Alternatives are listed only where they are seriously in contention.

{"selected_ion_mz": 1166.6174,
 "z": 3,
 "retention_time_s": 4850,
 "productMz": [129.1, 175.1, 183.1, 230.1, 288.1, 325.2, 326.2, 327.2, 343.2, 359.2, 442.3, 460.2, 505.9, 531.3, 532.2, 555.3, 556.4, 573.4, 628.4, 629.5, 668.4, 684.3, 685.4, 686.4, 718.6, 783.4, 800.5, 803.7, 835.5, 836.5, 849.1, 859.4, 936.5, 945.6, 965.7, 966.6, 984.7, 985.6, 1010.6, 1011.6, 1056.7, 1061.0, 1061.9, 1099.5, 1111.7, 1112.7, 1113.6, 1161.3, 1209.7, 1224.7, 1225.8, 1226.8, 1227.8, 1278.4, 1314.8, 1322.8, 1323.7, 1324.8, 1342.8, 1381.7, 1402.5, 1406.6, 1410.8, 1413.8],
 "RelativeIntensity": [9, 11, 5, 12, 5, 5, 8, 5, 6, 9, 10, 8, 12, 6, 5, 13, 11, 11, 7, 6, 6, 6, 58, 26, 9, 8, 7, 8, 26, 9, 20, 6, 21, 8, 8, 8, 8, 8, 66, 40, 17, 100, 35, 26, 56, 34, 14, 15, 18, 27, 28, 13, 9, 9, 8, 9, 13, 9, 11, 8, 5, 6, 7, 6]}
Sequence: TQETILQQRPSVFQGTN[Deamidated]GTSVITPLDPTAQLR
Match probability: 40%
Lower-ranked matches: TQETILQQRPSVFQGTNGTSVITPLDPTAQLR picked at isotope +1 35%; TQETILQQ[Deamidated]RPSVFQGTNGTSVITPLDPTAQLR 10%; TQETILQQR[Deamidated]PSVFQGTNGTSVITPLDPTAQLR 5%
Fragment annotation, assuming the first:
y1 175.1
b2 230.1
y2 288.1
y6^2 343.2
b3 359.2
b4-H2O 442.3
b4 460.2
y9^2 505.9
b5-H2O 555.3
b5 573.4
y6 685.4
y7-NH3 783.4
y7 800.5
b17^2 965.7
y9 1010.6
y9 13C 1011.6
y10 1111.7
y10 13C 1112.7
y11 1224.7
y12 1323.7
y12 13C 1324.8
y25^2 1342.8
b12 1381.7
y13 1410.8

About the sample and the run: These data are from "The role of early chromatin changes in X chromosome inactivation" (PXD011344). Sample organism: Mus musculus. Nuclear extracts, anti-FLAG M2 magnetic bead IP, on-bead trypsin/LysC digestion, C18 StageTip desalting; nano-LC on 50 cm C18 column, 100 min gradient, Orbitrap Fusion with HCD fragmentation and ion trap MS2; label-free quantification. Recorded for this sample: strain: TX1072 female embryonic stem cell line or derived clone; material: embryonic stem cell nuclear extract; extract: anti-FLAG immunoprecipitation, on-bead digest. Protein digestion was performed with trypsin. MS instrument: Orbitrap Fusion | fragmentation: HCD. Low-resolution MS/MS; allow 0.5 m/z on fragment masses.